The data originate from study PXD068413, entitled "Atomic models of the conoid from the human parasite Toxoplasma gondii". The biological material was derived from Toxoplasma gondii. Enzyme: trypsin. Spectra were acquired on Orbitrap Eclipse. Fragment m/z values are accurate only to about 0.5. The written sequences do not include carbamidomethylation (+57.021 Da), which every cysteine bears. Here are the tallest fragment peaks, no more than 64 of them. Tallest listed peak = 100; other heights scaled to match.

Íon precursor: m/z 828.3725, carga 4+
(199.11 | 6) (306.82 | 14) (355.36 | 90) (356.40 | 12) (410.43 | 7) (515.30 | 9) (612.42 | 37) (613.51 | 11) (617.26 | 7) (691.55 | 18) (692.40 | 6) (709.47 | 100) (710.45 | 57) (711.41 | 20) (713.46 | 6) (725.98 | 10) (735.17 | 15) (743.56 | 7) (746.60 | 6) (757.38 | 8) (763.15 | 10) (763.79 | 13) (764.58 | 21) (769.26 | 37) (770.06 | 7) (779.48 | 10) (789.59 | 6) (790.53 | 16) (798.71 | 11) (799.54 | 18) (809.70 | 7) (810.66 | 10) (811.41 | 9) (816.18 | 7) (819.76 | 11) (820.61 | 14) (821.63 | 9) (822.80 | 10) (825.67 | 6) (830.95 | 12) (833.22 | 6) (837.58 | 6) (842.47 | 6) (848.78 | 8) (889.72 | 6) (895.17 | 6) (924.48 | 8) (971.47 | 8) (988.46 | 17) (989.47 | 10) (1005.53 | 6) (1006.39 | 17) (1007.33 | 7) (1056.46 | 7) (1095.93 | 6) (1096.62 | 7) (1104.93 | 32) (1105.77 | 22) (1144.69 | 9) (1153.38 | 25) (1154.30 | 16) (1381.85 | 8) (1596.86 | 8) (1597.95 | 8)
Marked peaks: 515.30 = y5 | 612.42 = y6 +P | 306.82 = y6^2 | 709.47 = y7 +P | 355.36 = y7^2 | 837.58 = y8 +Q | 924.48 = y9 +S | 1005.53 = y20^2 | 1104.93 = y22^2 +PT | 1153.38 = y23^2 +P | 769.26 = y23^3 | 1006.39 = b9 | 199.11 = b2-18 | 617.26 = b6-18 | 988.46 = b9-18 | 613.51 = y6 iso1 | 710.45 = y7 iso1 | 989.47 = b9-18 iso1 | 1007.33 = b9 iso1
ID: ESSSEDENQPPTTASRPSNGEGESQPPTAAPR - good, 90%
Modifications: none
Mass error: -0.3 ppm
Share of listed intensity explained: 52%
Backbone bonds with an ion: 8 of 31
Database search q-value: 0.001
Observed mass: 3309.461 Da